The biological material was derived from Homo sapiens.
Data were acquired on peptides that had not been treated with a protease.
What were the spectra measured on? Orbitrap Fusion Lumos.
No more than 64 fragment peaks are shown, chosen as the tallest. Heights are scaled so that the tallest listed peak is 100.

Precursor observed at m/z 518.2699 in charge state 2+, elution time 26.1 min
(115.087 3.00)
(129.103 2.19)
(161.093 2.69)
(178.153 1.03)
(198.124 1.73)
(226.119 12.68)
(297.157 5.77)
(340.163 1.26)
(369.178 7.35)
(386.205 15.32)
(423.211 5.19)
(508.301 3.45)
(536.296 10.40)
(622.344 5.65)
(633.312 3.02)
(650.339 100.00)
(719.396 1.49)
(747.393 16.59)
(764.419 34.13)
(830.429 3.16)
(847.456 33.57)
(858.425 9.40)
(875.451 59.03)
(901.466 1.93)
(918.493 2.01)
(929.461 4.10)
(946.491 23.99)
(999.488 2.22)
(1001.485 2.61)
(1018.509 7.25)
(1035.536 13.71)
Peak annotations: 161.093 is y2 +AA; 386.205 is y4 +PQ; 423.211 is b3 +REH; 536.296 is b4 +L; 650.339 is b5 +N; 747.393 is b6 +P; 875.451 is b7 +Q; 946.491 is b8 +A; 369.178 is y4-NH3; 633.312 is b5-NH3; 858.425 is b7-NH3; 929.461 is b8-NH3; 508.301 is a4; 622.344 is a5; 719.396 is a6; 847.456 is a7; 918.493 is a8; 1035.536 is p; 198.124 is int PQ-CO; 226.119 is int PQ; 297.157 is int PQA; 340.163 is int NPQ
Candidate: REHLNPQAA (prob. 99%)
PTMs: none
Calculated monoisotopic mass: 1034.5257 Da
Explained intensity: 85%
Bond coverage: 6 of 8
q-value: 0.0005
Taxon: Homo sapiens
Observed mass: 1034.525 Da
Order taken from the database: R1-H3